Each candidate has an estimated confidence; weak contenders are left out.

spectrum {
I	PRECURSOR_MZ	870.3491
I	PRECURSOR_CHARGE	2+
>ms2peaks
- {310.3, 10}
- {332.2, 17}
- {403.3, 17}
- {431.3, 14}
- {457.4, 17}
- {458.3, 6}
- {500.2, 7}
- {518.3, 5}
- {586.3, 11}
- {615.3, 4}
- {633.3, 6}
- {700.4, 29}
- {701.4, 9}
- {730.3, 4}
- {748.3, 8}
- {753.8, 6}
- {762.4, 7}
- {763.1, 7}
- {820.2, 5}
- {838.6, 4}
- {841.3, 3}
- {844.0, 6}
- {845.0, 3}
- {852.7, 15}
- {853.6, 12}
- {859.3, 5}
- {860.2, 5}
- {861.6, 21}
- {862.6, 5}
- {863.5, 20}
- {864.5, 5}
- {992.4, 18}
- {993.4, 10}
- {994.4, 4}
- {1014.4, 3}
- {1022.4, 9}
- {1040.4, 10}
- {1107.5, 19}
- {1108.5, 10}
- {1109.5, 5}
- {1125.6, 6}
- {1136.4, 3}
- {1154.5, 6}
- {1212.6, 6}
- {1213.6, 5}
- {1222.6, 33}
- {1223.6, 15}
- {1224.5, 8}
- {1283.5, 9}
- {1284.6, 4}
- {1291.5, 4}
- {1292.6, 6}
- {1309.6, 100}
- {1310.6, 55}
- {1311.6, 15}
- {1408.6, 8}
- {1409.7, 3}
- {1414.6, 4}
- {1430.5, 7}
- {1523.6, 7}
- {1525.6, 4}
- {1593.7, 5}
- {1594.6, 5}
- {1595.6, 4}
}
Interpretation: TDDVSDDEYNEFYK (99%)
Modifications: none
Chemical formula: C75H102N16O32
Calculated mass: 1738.6846 Da
Error: -0.6 ppm
Bond coverage: 12 of 13
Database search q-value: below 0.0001
Peak assignments:
310.3: y_2
332.2: b_3
403.3: a_4
431.3: b_4
457.4: y_3
458.3: y_3 M+1
500.2: b_5-H2O
518.3: b_5
586.3: y_4
615.3: b_6-H2O
633.3: b_6
700.4: y_5
701.4: y_5 M+1
730.3: b_7-H2O
748.3: b_7
762.4: y_12++
859.3: b_8-H2O
861.6: precursor-H2O++
863.5: y_6
864.5: y_6 M+1
992.4: y_7
993.4: y_7 M+1
1022.4: b_9-H2O
1040.4: b_9
1107.5: y_8
1108.5: y_8 M+1
1136.4: b_10-H2O
1154.5: b_10
1222.6: y_9
1223.6: y_9 M+1
1283.5: b_11
1284.6: b_11 M+1
1291.5: y_10-H2O
1292.6: y_10-NH3
1309.6: y_10
1310.6: y_10 M+1
1408.6: y_11
1409.7: y_11 M+1
1430.5: b_12
1523.6: y_12
1593.7: b_13
1594.6: b_13 M+1

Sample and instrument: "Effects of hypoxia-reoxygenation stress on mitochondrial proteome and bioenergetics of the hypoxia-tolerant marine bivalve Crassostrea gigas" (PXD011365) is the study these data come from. Organism of origin: Magallana gigas. Protease used: trypsin. Expect fragment mass errors of up to 0.5 m/z.